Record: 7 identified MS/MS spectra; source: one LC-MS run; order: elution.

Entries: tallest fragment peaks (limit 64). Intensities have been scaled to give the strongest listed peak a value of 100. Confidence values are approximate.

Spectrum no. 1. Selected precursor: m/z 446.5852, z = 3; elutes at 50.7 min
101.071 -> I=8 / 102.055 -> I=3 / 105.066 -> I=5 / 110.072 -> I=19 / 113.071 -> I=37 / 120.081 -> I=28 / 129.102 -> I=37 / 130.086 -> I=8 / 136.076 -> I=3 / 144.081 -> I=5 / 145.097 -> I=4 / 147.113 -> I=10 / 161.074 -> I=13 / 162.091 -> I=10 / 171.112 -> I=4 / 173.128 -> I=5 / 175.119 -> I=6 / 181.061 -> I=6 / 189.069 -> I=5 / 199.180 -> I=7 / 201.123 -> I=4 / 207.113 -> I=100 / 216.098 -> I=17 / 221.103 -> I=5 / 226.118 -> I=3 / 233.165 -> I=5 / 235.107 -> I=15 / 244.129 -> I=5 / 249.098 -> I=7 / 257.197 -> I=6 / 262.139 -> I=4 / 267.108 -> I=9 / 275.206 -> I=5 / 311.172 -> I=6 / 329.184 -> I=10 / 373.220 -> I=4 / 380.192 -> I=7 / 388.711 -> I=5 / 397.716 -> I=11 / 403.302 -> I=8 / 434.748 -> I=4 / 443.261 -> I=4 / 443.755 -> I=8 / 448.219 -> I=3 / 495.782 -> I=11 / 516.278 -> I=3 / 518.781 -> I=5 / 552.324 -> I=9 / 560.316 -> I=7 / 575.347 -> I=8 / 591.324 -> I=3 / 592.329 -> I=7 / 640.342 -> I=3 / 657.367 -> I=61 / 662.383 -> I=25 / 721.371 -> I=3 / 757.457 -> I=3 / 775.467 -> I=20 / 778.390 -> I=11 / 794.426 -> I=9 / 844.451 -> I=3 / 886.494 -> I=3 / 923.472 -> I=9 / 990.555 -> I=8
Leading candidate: SFLSQLSGDKKK (confidence 99%)
Mass error: -1.0 ppm; Matched intensity: 49%; Cleavages seen: 8 of 11; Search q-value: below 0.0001; Taxon: Helicobacter cinaedi; Measured neutral mass: 1336.734 Da
Fragment annotation:
101.07 → imm Q
120.08 → imm F
129.10 → y1-H2O
130.09 → y1-NH3
147.11 → y1
207.11 → a2
235.11 → b2
257.20 → y2-H2O
275.21 → y2
311.17 → internal-LSQ-H2O
329.18 → internal-LSQ
403.30 → y3
443.26 → y8-H2O++
443.76 → y8-NH3++
495.78 → y9++
552.32 → y10++
575.35 → y5
662.38 → y6
757.46 → y7-H2O
775.47 → y7
886.49 → y8-NH3
990.56 → y9
Probably mixed in: GMIIEHPNSAIR, 3+, precursor 446.57. Ions: y1 175.12, b2 189.07, y5 560.32, y6 657.37, b7 778.39, y7 794.43, y8 923.47

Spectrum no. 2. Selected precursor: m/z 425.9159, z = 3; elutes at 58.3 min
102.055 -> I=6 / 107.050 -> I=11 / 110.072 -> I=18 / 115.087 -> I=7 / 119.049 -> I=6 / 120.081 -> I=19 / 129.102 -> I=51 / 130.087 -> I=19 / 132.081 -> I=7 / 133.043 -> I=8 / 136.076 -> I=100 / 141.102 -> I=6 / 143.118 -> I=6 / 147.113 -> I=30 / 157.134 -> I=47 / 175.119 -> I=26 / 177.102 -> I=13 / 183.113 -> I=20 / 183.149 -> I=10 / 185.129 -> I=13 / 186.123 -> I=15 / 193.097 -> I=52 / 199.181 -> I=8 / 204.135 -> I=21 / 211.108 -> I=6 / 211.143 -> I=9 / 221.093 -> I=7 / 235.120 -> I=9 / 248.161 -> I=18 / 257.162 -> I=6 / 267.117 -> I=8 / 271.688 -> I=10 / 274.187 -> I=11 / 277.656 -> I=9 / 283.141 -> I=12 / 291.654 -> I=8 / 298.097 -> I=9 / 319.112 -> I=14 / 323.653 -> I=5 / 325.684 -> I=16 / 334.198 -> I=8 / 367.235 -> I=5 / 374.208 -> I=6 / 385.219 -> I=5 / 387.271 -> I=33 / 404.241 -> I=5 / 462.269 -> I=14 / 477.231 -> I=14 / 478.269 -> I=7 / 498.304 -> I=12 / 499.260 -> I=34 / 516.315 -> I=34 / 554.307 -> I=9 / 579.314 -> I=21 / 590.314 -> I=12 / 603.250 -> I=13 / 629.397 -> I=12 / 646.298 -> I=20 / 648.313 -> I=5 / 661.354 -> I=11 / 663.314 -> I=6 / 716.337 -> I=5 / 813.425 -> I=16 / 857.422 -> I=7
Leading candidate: IKPLYALNDTK (confidence 99%)
Mass error: +1.9 ppm; Matched intensity: 26%; Cleavages seen: 5 of 10; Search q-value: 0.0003; Measured neutral mass: 1274.726 Da
Fragment annotation:
129.10 → y1-H2O
130.09 → y1-NH3
136.08 → imm Y
147.11 → y1
248.16 → y2
374.21 → internal-PLY
477.23 → y4
590.31 → y5
661.35 → y6
Probably mixed in: IRDNM(ox)LELVR, 3+, precursor 425.57. Ions: y1 175.12, y2 274.19, b3 385.22, y3 387.27, b4 499.26, y4 516.32, y5 629.40, b5 646.30

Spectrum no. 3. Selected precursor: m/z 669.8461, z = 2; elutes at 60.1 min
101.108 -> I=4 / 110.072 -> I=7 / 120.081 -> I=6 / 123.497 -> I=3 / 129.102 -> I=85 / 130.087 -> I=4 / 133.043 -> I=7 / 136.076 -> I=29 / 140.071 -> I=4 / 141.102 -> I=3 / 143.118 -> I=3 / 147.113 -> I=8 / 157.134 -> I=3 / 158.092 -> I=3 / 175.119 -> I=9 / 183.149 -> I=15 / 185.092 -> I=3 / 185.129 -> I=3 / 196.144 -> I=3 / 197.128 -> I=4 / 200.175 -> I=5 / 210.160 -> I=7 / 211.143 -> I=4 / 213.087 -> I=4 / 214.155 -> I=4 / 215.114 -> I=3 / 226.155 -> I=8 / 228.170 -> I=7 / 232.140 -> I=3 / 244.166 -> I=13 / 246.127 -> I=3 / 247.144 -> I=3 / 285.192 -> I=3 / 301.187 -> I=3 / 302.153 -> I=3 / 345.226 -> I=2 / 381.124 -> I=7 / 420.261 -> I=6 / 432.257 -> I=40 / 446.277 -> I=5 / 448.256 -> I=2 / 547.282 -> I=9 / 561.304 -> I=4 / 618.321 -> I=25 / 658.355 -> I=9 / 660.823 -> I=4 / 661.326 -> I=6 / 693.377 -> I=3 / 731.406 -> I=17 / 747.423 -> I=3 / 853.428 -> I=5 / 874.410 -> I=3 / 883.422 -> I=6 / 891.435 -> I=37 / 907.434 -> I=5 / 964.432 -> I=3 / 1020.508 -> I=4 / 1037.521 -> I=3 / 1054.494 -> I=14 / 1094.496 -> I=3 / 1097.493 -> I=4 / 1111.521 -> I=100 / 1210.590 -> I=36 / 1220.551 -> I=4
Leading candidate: KVGYC(cam)IADSLGR (confidence 99%)
Mass error: +1.1 ppm; Matched intensity: 62%; Cleavages seen: 11 of 11; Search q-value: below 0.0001; Taxon: Helicobacter cinaedi; Measured neutral mass: 1337.678 Da
Fragment annotation:
101.11 → a1
133.04 → imm C(cam)
136.08 → imm Y
157.13 → internal-IA-CO
158.09 → y1-NH3
175.12 → y1
185.13 → internal-IA
200.18 → a2
210.16 → b2-H2O
211.14 → b2-NH3
215.11 → y2-NH3
228.17 → b2
232.14 → y2
285.19 → b3
345.23 → y3
381.12 → internal-GYC(cam)
420.26 → a4
432.26 → y4
448.26 → b4
547.28 → y5
618.32 → y6
661.33 → prec-NH3++
731.41 → y7
874.41 → y8-NH3
891.44 → y8
907.43 → b8
1054.49 → y9
1094.50 → y10-NH3
1111.52 → y10
1210.59 → y11

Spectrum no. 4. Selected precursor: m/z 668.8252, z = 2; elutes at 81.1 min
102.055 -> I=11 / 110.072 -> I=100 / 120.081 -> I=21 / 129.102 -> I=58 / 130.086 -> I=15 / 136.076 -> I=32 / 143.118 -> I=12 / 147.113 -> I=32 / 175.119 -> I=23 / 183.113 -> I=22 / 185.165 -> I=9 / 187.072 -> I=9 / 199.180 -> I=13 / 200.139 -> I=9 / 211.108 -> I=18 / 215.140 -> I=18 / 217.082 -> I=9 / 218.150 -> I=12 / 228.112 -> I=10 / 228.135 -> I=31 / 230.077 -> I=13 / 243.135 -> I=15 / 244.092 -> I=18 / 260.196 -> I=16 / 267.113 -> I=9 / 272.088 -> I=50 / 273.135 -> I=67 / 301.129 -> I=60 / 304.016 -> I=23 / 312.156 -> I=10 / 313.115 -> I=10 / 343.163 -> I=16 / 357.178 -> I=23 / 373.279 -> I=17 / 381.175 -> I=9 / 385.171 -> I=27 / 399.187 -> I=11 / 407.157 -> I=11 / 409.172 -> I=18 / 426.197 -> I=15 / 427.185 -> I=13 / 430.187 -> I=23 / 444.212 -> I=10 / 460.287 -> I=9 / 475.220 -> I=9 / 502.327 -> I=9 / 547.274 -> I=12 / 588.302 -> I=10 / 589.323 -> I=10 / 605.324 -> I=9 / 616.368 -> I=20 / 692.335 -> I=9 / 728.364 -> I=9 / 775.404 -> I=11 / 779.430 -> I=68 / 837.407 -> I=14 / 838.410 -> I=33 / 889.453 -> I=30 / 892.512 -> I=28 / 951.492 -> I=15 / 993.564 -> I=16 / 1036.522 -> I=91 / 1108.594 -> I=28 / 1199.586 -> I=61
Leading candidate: HYFNWELATR (confidence 99%)
Mass error: -0.1 ppm; Matched intensity: 38%; Cleavages seen: 7 of 9; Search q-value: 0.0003; Measured neutral mass: 1335.636 Da
Fragment annotation:
102.06 → imm E
110.07 → imm H
120.08 → imm F
136.08 → imm Y
175.12 → y1
273.14 → a2
301.13 → b2
430.19 → b3-H2O
460.29 → y4
589.32 → y5
775.40 → y6
889.45 → y7
1036.52 → y8
1199.59 → y9

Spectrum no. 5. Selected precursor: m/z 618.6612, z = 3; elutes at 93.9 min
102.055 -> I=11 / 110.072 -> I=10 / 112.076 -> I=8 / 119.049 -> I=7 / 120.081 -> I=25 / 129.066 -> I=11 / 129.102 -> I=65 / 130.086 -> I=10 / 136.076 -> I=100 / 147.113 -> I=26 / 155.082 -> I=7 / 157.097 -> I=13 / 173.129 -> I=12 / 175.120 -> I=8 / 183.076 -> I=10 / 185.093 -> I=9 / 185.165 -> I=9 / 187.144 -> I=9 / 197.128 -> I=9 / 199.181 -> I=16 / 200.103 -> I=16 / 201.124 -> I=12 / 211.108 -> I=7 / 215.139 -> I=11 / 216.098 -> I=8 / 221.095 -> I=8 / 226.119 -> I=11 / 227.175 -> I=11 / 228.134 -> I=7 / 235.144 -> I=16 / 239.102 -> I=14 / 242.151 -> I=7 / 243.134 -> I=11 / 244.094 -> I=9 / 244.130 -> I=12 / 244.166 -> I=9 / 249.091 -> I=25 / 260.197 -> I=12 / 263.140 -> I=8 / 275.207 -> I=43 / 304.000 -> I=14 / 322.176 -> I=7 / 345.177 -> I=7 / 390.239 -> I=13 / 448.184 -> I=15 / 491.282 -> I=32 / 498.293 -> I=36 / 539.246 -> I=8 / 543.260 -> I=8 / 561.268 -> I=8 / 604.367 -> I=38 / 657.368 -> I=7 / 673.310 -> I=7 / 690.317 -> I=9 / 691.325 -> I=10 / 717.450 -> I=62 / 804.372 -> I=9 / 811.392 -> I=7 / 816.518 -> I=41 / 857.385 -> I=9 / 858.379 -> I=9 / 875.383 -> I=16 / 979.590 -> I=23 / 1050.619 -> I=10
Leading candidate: M(ox)TAQLENAYVLLTDKK (confidence 99%)
Mass error: +0.7 ppm; Matched intensity: 72%; Cleavages seen: 13 of 15; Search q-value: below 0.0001; Taxon: Helicobacter cinaedi; Measured neutral mass: 1852.962 Da
Fragment annotation:
102.06 → imm E
129.10 → y1-H2O
130.09 → y1-NH3
136.08 → imm Y
147.11 → y1
185.09 → b2-CH4SO
187.14 → internal-LT-CO
197.13 → internal-LT-H2O
199.18 → internal-LL-CO
200.10 → internal-AQ
215.14 → internal-LT
216.10 → internal-EN-CO
221.10 → a2
227.18 → internal-LL
235.14 → internal-YV-CO
242.15 → internal-QL
243.13 → internal-LE
244.09 → internal-EN
244.13 → internal-DK
249.09 → b2
263.14 → internal-YV
275.21 → y2
345.18 → internal-TDK
390.24 → y3
448.18 → b4
491.28 → y4
543.26 → b5-H2O
561.27 → b5
604.37 → y5
690.32 → b6
717.45 → y6
811.39 → b8-CH4SO
816.52 → y7
857.39 → b8-H2O
858.38 → b8-NH3
875.38 → b8
979.59 → y8
1050.62 → y9

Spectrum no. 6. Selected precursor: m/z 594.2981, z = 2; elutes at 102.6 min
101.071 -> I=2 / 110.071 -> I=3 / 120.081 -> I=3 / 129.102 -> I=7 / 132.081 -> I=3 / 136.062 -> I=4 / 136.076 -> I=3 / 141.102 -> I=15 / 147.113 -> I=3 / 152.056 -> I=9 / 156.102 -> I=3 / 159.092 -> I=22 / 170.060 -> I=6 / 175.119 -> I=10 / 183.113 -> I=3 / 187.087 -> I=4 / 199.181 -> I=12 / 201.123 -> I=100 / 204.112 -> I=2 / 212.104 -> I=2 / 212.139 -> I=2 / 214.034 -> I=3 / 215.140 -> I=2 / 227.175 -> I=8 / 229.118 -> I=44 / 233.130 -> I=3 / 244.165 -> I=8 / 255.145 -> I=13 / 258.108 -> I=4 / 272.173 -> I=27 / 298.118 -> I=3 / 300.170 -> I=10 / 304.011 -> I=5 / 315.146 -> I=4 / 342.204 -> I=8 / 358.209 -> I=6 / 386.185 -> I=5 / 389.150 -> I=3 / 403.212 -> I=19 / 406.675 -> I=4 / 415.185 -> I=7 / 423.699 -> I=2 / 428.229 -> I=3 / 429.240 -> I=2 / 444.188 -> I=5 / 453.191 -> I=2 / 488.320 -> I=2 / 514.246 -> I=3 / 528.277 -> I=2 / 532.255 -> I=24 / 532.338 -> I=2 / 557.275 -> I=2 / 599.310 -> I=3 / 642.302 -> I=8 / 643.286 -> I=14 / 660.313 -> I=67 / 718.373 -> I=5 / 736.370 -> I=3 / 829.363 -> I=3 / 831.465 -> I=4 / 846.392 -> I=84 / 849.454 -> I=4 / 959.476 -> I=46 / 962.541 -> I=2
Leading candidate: DILWQEMPR (confidence 99%)
Mass error: +1.0 ppm; Matched intensity: 80%; Cleavages seen: 7 of 8; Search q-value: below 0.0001; Measured neutral mass: 1186.582 Da
Fragment annotation:
101.07 → imm Q
159.09 → imm W
175.12 → y1
199.18 → internal-IL-CO
201.12 → a2
227.18 → internal-IL
229.12 → b2
255.15 → y2-NH3
258.11 → internal-QE
272.17 → y2
300.17 → internal-LW
315.15 → internal-WQ
342.20 → b3
386.19 → y3-NH3
389.15 → internal-QEM
403.21 → y3
415.19 → y6-NH3++
423.70 → y6++
428.23 → internal-LWQ
444.19 → internal-WQE
514.25 → y4-H2O
528.28 → b4
532.26 → y4
557.28 → internal-LWQE
642.30 → y5-H2O
643.29 → y5-NH3
660.31 → y5
829.36 → y6-NH3
846.39 → y6
959.48 → y7

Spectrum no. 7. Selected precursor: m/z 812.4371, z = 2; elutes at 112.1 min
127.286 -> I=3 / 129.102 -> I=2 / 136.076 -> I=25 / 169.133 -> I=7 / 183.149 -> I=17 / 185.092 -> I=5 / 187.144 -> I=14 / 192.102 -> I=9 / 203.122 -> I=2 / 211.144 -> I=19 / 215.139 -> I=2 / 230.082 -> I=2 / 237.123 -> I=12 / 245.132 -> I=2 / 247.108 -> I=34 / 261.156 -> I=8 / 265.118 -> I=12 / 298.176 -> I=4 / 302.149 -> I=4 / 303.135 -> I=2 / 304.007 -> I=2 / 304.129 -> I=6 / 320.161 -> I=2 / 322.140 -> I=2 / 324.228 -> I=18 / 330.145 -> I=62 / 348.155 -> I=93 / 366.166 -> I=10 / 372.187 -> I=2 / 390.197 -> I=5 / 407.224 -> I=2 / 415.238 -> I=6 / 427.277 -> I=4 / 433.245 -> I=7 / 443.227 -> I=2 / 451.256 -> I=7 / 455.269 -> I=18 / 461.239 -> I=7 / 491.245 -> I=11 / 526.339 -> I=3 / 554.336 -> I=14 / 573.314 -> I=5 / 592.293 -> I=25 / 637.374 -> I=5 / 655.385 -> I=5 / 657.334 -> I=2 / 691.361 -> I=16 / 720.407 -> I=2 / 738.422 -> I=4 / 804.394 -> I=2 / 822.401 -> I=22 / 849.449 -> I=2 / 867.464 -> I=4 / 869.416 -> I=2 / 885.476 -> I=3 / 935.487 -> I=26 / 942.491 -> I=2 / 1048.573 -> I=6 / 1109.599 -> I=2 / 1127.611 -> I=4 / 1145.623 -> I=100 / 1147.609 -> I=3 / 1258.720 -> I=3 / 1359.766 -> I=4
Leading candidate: YTTIPIIMVTTEGGK (confidence 99%)
Mass error: +0.4 ppm; Matched intensity: 75%; Cleavages seen: 11 of 14; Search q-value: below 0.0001; Taxon: Helicobacter cinaedi; Measured neutral mass: 1622.860 Da
Fragment annotation:
129.10 → y1-H2O
136.08 → imm Y
183.15 → internal-IP-CO
187.14 → internal-TI-CO
211.14 → internal-IP
215.14 → internal-TI
237.12 → a2
245.13 → internal-IM
247.11 → b2-H2O
261.16 → y3
265.12 → b2
324.23 → internal-IPI
348.16 → b3-H2O
366.17 → b3
372.19 → y4-H2O
390.20 → y4
455.27 → internal-PIIM
461.24 → b4-H2O
491.25 → y5
554.34 → internal-PIIMV
573.31 → y11++
592.29 → y6
655.39 → internal-PIIMVT
691.36 → y7
804.39 → y8-H2O
822.40 → y8
935.49 → y9
1048.57 → y10
1127.61 → y11-H2O
1145.62 → y11
1359.77 → y13

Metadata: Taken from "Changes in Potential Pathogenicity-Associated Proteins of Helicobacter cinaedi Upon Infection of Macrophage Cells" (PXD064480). The sample under study is from Helicobacter cinaedi CCUG 18818 = ATCC BAA-847. The proteins underwent trypsin digestion. Acquired on Q Exactive HF.